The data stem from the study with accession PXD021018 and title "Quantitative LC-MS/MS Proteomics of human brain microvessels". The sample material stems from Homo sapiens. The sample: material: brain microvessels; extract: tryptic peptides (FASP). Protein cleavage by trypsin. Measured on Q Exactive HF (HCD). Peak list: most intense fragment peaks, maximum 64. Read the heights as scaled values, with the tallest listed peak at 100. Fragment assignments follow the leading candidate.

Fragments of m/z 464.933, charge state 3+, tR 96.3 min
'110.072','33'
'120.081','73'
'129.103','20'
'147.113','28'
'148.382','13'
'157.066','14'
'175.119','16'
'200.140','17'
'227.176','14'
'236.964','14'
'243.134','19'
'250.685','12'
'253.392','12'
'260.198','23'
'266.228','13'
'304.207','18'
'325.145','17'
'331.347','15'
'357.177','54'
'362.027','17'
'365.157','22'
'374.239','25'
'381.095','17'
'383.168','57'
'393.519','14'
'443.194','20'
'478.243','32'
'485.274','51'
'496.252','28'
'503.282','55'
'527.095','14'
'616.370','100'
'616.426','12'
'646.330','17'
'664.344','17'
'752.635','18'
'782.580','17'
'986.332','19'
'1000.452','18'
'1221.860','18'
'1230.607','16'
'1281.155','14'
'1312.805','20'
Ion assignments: {"immonium H": 110.072, "y1-H2O": 129.103, "y1": 147.113, "internal LL": 227.176, "internal LE": 243.134, "y2": 260.198, "internal LEN": 357.177, "b4-H2O": 365.157, "y3": 374.239, "b4": 383.168, "b5-H2O": 478.243, "y4-H2O": 485.274, "b5": 496.252, "y4": 503.282, "y5": 616.370, "b7-H2O": 646.330, "b7": 664.344}
Interpretation: GSHTLPALLENLK (secure)
Modified residues: none
Chemical formula: C62H105N17O19
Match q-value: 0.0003
Taxon: Homo sapiens
Neutral mass: 1391.777 Da
Peptide ends: one end was not made by the enzyme